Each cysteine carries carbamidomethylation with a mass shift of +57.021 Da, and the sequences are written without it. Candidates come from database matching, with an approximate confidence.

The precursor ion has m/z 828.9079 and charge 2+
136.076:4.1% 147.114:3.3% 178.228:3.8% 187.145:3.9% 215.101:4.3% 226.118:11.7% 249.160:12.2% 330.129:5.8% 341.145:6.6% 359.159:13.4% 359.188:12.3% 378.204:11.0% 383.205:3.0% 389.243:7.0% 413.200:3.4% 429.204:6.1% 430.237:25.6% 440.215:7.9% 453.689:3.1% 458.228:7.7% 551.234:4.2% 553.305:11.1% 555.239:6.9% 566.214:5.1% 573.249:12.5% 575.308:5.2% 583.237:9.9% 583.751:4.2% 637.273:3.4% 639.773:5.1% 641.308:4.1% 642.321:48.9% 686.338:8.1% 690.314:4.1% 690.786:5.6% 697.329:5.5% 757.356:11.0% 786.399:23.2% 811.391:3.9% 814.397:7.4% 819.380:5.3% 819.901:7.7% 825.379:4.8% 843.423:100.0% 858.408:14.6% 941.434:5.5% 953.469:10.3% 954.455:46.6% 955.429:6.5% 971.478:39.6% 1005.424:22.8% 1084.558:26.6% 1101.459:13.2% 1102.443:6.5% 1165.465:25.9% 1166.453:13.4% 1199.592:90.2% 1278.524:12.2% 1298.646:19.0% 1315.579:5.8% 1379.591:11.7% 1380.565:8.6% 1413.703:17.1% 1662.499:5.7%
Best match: GSVDVDIQGPNGEIEK
Estimated confidence: firm, 99%
Mods: none
Calculated monoisotopic mass: 1655.8002 Da
Precursor mass error: +0.6 ppm
Matched intensity: 57%
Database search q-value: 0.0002
Organism: Drosophila melanogaster
Residues the ladder does not order: G1-V3, P10-N11, G12-E13, I14-E15
Fragment matches:
136.076:4.1%[?] 147.114:3.3%[y1] 178.228:3.8%[?] 187.145:3.9%[?] 215.101:4.3%[int VD] 226.118:11.7%[b3-18] 249.160:12.2%[?] 330.129:5.8%[int DVD] 341.145:6.6%[b4-18] 359.159:13.4%[b4] 359.188:12.3%[?] 378.204:11.0%[?] 383.205:3.0%[?] 389.243:7.0%[y3] 413.200:3.4%[?] 429.204:6.1%[?] 430.237:25.6%[?] 440.215:7.9%[b5-18] 453.689:3.1%[?] 458.228:7.7%[b5] 551.234:4.2%[?] 553.305:11.1%[?] 555.239:6.9%[b6-18] 566.214:5.1%[?] 573.249:12.5%[b6] 575.308:5.2%[y5] 583.237:9.9%[?] 583.751:4.2%[?] 637.273:3.4%[?] 639.773:5.1%[?] 641.308:4.1%[y12-17(2+)] 642.321:48.9%[?] 686.338:8.1%[b7] 690.314:4.1%[?] 690.786:5.6%[?] 697.329:5.5%[?] 757.356:11.0%[?] 786.399:23.2%[y7] 811.391:3.9%[?] 814.397:7.4%[b8] 819.380:5.3%[?] 819.901:7.7%[prec-18(2+)] 825.379:4.8%[?] 843.423:100.0%[y8] 858.408:14.6%[?] 941.434:5.5%[?] 953.469:10.3%[y9-18] 954.455:46.6%[y9-17] 955.429:6.5%[?] 971.478:39.6%[y9] 1005.424:22.8%[?] 1084.558:26.6%[y10] 1101.459:13.2%[?] 1102.443:6.5%[?] 1165.465:25.9%[?] 1166.453:13.4%[?] 1199.592:90.2%[y11] 1278.524:12.2%[?] 1298.646:19.0%[y12] 1315.579:5.8%[?] 1379.591:11.7%[?] 1380.565:8.6%[?] 1413.703:17.1%[y13] 1662.499:5.7%[?]
Probable second peptide in the scan: LYTLCM(ox)TDPDAPSR (2+, m/z 828.37): b3 378.204, y6 642.321, y10 1165.465, y12 1379.591

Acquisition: The biological material was derived from Drosophila melanogaster. Recorded for this sample: strain: S2 cells; material: nuclear extract; extract: immunoprecipitation eluate. Protease: trypsin. Note that the instrument was Orbitrap Fusion Lumos.